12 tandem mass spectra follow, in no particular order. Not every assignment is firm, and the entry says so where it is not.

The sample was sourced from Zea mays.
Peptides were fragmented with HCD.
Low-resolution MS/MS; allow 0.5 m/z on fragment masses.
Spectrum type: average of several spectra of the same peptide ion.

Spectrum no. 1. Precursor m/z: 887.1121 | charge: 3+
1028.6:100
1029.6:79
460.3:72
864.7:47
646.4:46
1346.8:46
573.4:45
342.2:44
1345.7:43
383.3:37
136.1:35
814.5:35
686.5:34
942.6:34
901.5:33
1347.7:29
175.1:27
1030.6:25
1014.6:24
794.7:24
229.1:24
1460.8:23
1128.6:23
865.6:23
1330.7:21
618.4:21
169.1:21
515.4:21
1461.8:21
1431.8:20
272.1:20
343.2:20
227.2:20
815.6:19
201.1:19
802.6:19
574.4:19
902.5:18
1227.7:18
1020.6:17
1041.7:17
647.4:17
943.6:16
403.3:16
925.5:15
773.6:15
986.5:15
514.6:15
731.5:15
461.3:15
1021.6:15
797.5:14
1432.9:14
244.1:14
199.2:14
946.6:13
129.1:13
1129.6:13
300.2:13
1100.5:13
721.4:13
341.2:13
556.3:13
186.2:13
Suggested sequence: SRDTADKQINVTC(+57.02)EVQQLLGNNR (99%)
Cleavages seen: 11 of 22
Residues the ladder does not order: S1-R2, D3-D6, K7-V11, C13-E14, L19-G20
Peak assignments: y1 175.1, b2-NH3 227.2, b2 244.1, b3-H2O 341.2, b3-NH3 342.2, y3 403.3, y4 or b4 460.3, y5-NH3 556.3, y5 573.4, y5 isotope 574.4, b6 646.4, b6 isotope 647.4, y6 686.5, y7-NH3 797.5, y7 814.5, y7 isotope 815.6, y8-NH3 925.5, y8 942.6, y9 1041.7, y19++ or b19++ 1100.5, y11 1330.7, y12 1431.8, y12 isotope 1432.9

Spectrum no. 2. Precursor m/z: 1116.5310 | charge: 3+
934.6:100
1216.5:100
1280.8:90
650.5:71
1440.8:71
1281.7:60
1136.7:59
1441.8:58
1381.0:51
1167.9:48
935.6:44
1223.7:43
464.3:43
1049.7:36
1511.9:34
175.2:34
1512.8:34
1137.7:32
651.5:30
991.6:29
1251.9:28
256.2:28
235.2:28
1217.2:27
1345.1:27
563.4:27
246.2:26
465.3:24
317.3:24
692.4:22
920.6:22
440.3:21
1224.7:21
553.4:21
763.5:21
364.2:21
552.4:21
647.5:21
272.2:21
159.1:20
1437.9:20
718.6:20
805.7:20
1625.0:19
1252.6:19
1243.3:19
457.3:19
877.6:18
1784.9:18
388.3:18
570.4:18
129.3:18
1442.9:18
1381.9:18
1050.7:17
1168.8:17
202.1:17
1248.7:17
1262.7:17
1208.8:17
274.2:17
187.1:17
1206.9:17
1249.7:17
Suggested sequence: SSVNSIAWAPHELGLC(+57.02)LAC(+57.02)GSSDGN(+0.98)ISVFAAR (99%)
Cleavages seen: 18 of 31
Residues the ladder does not order: S1-V3, S5-I6, W8-A9, H11-L17, S22-D23, G24-N25, A31-R32
Peak assignments: imm W 159.1, y1 or b2 175.2, y2 246.2, b3-H2O 256.2, b3 274.2, y3 317.3, b4 388.3, b5-H2O 457.3, y4 464.3, y5 563.4, b6-H2O 570.4, y6 650.5, y6 isotope 651.5, y7 763.5, y9 935.6, y11 1137.7, y22++ 1167.9, y23++ 1216.5, y12 1224.7, y24-H2O++ 1243.3, b12-NH3 1262.7, y13 1281.7, y25++ 1345.1, y26++ 1381.0, y14 1441.8, y15 1512.8

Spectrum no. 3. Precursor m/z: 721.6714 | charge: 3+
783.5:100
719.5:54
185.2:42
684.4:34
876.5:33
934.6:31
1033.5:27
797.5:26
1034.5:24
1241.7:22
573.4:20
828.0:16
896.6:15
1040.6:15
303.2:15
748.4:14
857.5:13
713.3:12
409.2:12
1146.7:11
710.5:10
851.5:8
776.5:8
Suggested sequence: SFLVSADMAHALHPNYM(+15.99)DK (90%)
Cleavages seen: 7 of 18
Residues the ladder does not order: S1-V4, S5-A6, D7-M8, H10-A11, L12-H13, P14-Y16, M17-K19
Peak assignments: b6++ 303.2, y3 409.2, y15+++ 573.4, y12-H2O++ 713.3, y6 783.5, b8 851.5, y8 1033.5, y10 1241.7

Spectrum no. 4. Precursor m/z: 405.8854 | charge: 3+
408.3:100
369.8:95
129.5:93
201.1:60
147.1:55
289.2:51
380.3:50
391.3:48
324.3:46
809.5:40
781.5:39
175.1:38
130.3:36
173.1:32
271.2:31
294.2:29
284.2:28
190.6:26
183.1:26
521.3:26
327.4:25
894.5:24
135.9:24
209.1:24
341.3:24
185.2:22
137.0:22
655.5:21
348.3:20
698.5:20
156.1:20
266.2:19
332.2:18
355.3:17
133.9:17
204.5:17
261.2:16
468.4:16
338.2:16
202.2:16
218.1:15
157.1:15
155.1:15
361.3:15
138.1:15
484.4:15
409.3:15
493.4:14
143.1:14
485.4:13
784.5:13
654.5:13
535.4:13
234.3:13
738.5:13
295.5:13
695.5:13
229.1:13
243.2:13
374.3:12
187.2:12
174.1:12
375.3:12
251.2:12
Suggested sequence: RNHLC(+57.02)GALFK (99%)
Cleavages seen: 8 of 9
Residues the ladder does not order: R1-N2
Peak assignments: y1 147.1, a2 243.2, b4++ 261.2, b2 271.2, y2 294.2, b5-H2O++ 332.2, b5++ 341.3, y6++ 348.3, b6++ 369.8, a3 380.3, b3 408.3, b3 isotope 409.3, a4 493.4, b4 521.3, y5 535.4, y6 695.5, b6 738.5, b7 809.5

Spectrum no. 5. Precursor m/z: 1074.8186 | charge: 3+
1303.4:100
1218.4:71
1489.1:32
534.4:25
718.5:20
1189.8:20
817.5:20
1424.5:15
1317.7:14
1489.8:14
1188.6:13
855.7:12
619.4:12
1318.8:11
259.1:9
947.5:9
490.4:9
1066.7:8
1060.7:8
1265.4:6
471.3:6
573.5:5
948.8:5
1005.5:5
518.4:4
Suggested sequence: VM(+15.99)EELGLGDMDDRNNSIEELEVVEEDAR (90%)
Cleavages seen: 11 of 27
Residues the ladder does not order: V1-E3, E4-L5, G6-L7, D9-M10, D11-I17, E19-E21, E25-R28
Peak assignments: y4 490.4, y5 619.4, y6 718.5, y7 817.5, y18++ 1066.7, y10 1188.6, y20++ 1189.8, y21++ 1218.4, y23++ 1303.4, y11 1317.7, y11 isotope 1318.8, y25++ 1424.5, y26++ or b26++ 1489.1

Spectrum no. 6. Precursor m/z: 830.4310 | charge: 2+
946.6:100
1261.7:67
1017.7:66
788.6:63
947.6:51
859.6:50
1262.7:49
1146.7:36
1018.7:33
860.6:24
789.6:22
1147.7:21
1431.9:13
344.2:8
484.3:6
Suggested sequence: VEAVDEASASSGGVLLR (90%)
Cleavages seen: 7 of 16
Residues the ladder does not order: V1-E2, A3-V4, S10-R17
Peak assignments: y8 788.6, y8 isotope 789.6, y9 859.6, y9 isotope 860.6, y10 946.6, y10 isotope 947.6, y11 1017.7, y11 isotope 1018.7, y12 1146.7, y12 isotope 1147.7, y13 1261.7, y13 isotope 1262.7, y15 1431.9

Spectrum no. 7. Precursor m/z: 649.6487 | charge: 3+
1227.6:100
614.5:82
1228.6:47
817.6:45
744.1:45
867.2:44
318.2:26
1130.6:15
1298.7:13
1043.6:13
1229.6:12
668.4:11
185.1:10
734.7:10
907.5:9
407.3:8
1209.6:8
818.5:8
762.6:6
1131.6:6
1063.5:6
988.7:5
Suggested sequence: TIVFSTAPSHNTMYSYK (90%)
Cleavages seen: 7 of 16
Residues the ladder does not order: T1-I2, S5-T6, H10-K17
Peak assignments: y10++ 614.5, y13++ 744.1, y14++ 817.6, y15++ 867.2, y8 1043.6, y9 1130.6, y9 isotope 1131.6, y10-H2O 1209.6, y10 1227.6, y10 isotope 1228.6, y11 1298.7

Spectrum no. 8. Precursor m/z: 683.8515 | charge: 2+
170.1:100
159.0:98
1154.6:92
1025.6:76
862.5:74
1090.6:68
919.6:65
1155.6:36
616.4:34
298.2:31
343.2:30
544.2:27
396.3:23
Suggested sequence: VIEVSVEM(+15.99)VSMK (40%) or VIEVSVEMVSM(+15.99)K (20%)
These differ only in where the modification sits.
Peak assignments (first sequence): y9 1025.6, y10 1154.6, y10 isotope 1155.6

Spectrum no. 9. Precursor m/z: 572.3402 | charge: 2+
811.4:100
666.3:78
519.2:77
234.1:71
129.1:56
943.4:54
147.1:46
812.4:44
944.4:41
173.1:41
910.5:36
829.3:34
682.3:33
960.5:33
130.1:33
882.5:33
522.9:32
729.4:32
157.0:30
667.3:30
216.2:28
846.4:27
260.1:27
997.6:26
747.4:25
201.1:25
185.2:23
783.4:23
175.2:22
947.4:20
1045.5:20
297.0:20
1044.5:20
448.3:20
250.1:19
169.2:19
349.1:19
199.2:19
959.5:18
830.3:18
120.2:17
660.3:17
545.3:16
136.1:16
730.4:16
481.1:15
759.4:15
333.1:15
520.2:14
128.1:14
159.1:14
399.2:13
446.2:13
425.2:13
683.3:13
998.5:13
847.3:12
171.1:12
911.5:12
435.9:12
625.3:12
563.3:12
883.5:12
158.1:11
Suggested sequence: RLELLGEVSK (99%)
Cleavages seen: 6 of 9
Residues the ladder does not order: R1-E3
Peak assignments: a1 or y1-H2O 129.1, y1 147.1, y2 234.1, y5++ 260.1, y3 333.1, b3 399.2, y5 519.2, y5 isotope 520.2, parent-H2O++ 563.3, b5 625.3, b6 682.3, b6 isotope 683.3, a7 783.4, b7 811.4, b7 isotope 812.4, b8 910.5, b8 isotope 911.5, b9 997.6, b9 isotope 998.5

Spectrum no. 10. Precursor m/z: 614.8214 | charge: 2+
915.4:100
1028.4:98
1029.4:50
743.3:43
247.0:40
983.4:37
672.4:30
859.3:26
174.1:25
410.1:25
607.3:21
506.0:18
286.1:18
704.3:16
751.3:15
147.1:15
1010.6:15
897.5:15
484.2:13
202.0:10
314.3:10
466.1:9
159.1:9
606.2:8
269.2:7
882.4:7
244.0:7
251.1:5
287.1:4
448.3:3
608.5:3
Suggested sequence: SILGDAGLHSMK (90%)
Cleavages seen: 5 of 11
Residues the ladder does not order: S1-I2, G4-D5, G7-M11
Peak assignments: y1 147.1, a3 286.1, b3 314.3, y4-H2O 484.2, y10-H2O++ 506.0, y6 672.4, y7 743.3, y9-H2O 897.5, y9 915.4, y10-H2O 1010.6, y10 1028.4, y10 isotope 1029.4

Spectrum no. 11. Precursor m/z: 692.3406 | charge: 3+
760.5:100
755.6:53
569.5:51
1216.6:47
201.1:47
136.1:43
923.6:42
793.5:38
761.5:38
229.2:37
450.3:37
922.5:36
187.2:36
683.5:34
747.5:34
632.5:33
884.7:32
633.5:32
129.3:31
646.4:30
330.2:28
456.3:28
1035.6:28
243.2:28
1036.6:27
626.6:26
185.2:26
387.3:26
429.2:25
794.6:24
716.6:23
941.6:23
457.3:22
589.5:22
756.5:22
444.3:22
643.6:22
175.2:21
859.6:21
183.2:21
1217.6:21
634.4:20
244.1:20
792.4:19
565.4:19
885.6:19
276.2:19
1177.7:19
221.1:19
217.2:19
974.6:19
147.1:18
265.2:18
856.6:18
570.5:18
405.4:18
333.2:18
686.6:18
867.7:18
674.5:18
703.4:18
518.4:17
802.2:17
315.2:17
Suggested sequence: RLSVLGEEGC(+57.02)DVGAGGIEEK (99%)
Cleavages seen: 15 of 19
Residues the ladder does not order: R1-V4
Peak assignments: a1 129.3, y1 147.1, y2 276.2, y3-H2O 387.3, y3 405.4, b4 456.3, y4 518.4, b5 569.5, b5 isotope 570.5, b6 626.6, y6 632.5, y7 703.4, b7 755.6, b7 isotope 756.5, y8 760.5, y8 isotope 761.5, a8 856.6, y9 859.6, b8 884.7, b8 isotope 885.6, b9-H2O 923.6, b9 941.6, y10 974.6, b11 1216.6, b11 isotope 1217.6

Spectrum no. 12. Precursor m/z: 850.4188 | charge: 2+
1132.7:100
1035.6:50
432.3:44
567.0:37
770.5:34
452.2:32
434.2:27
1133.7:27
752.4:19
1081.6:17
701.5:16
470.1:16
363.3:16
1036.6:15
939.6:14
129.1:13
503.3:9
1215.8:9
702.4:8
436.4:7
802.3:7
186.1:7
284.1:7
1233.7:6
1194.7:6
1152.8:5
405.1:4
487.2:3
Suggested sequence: S(+79.97)PTTTPPPAPVAAPTSK (80%)
Peak assignments: y1-H2O 129.1, y4 432.3, y10++ 470.1, y5 503.3, y12++ 567.0, y8-H2O 752.4, y8 770.5, y11 1035.6, y11 isotope 1036.6, y12 1132.7, y12 isotope 1133.7, y13-H2O 1215.8, y13 1233.7